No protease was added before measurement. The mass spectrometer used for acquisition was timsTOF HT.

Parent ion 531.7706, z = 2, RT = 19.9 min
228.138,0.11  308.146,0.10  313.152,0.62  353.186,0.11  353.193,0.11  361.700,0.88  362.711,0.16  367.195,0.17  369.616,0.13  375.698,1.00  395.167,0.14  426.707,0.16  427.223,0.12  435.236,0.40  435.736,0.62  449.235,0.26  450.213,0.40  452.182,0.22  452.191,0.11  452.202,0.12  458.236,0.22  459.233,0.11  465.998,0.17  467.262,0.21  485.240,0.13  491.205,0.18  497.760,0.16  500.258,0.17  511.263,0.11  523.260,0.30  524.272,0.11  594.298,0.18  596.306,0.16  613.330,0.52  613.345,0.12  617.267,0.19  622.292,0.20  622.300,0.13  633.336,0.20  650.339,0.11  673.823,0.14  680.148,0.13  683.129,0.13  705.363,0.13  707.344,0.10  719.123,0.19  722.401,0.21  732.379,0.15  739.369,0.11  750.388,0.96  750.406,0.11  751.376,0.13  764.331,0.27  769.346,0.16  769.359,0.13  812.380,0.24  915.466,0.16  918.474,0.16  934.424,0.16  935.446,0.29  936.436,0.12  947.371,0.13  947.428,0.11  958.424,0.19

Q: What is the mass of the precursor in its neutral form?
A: 1061.527 Da; that is (m/z − 1.00728) times 2.

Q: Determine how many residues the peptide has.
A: Residues: 9.

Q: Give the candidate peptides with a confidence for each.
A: KGIGQEHFF
Posterior probability: 99%

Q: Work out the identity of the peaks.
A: y2 +FF = 313.152, y3 +H = 450.213, y6 +GQE = 764.331, y8 +GI = 934.424, b6 = 613.330, b7 +H = 750.388, b7 2+ = 375.698, b8 2+ +F = 449.235, b5-NH3 = 467.262, b6-NH3 = 596.306, b7-H2O = 732.379, parent-NH3 2+ = 523.260, internal QEH = 395.167, internal GQEH = 452.191

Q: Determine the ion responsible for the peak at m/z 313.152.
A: m/z 313.152 is identified as y2, representing the last 2 residues (FF), charge 1+.

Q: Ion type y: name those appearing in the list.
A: y2, y3, y6 and y8.

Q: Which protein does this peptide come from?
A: A-kinase anchor protein 8 (Akap8, Q9DBR0), residues 462 to 470.